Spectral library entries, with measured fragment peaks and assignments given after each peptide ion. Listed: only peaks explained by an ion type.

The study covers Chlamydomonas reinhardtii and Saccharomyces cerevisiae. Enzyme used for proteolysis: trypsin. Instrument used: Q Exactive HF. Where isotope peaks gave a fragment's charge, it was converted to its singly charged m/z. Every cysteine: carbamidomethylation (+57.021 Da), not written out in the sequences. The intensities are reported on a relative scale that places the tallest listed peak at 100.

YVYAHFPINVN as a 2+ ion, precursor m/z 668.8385
<peaks>
136.076  100 "immonium Y"
133.061  97 "y1"
235.144  93 "a2"
781.365  85 "b6"
1105.546  35 "b9"
120.081  34 "immonium F"
232.128  31 "y2"
634.297  31 "b5"
372.167  30 "int YAH"
519.233  29 "int YAHF"
263.139  28 "b2"
991.508  25 "b8"
214.119  21 "y2-H2O"
753.370  21 "a6"
878.431  21 "b7"
606.304  21 "a5"
110.072  15 "immonium H"
325.188  12 "int PIN"
285.135  12 "int HF"
215.104  9 "y2-NH3"
424.257  8 "int PINV"
556.312  8 "y5"
356.173  8 "int AHF"
200.141  6 "int IN-CO"
228.136  6 "int IN"
539.282  6 "y5-NH3"
426.207  6 "b3"
472.252  5 "int FPIN"
</peaks>
Confidence: near certain

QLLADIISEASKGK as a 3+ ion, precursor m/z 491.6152
<peaks>
706.373  100 "y7"
523.286  63 "b5-H2O"
636.372  35 "b6-H2O"
819.459  33 "y8"
129.102  31 "y1-H2O"
300.157  26 "int LAD"
619.341  18 "y6"
201.124  17 "int IS"
419.261  13 "y4"
214.156  12 "a2"
338.207  12 "b3-NH3"
199.181  12 "int LL-CO"
541.297  11 "b5"
413.240  10 "int LLAD"
216.135  9 "int SK"
147.113  9 "y1"
242.150  9 "b2"
157.133  8 "int LA-CO"
217.082  8 "int SE"
229.118  8 "int DI"
204.134  8 "y2"
332.231  7 "y3"
185.129  7 "int LA"
654.378  7 "b6"
1118.604  6 "y11"
355.237  6 "b3"
189.088  5 "int SE-CO"
224.141  5 "b2-H2O"
375.153  4 "int SEAS"
688.365  4 "y7-H2O"
227.176  4 "int LL"
183.114  4 "int IS-H2O"
102.055  4 "immonium E"
616.340  4 "y12++"
225.125  4 "b2-NH3"
130.087  4 "y1-NH3"
601.329  4 "y6-H2O"
626.385  4 "a6"
173.130  3 "int IS-CO"
</peaks>
Confidence: near certain

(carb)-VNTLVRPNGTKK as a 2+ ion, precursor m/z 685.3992
<peaks>
1369.800  100 "prec"
129.102  70 "y1-H2O"
147.113  38 "y1"
115.087  23 "a1"
143.082  22 "b1"
130.087  22 "y1-NH3"
358.174  18 "b3"
340.160  17 "b3-H2O"
899.545  15 "y8"
1223.681  14 "b11"
800.478  12 "y7"
275.208  12 "y2"
1095.593  12 "b10"
257.124  12 "b2"
1012.622  11 "y9"
453.245  11 "b4-H2O"
1113.666  10 "y10"
1227.704  7 "y11"
1067.595  7 "a10"
</peaks>
Confidence: very likely

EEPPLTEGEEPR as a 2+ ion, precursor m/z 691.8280
<peaks>
1124.560  100 "y10"
1027.506  39 "y9"
175.120  30 "y1"
272.172  23 "y2"
817.367  14 "y7"
853.395  11 "b8"
102.055  8 "a1"
259.094  6 "b2"
587.279  5 "y5"
231.099  5 "a2"
</peaks>
Confidence: near certain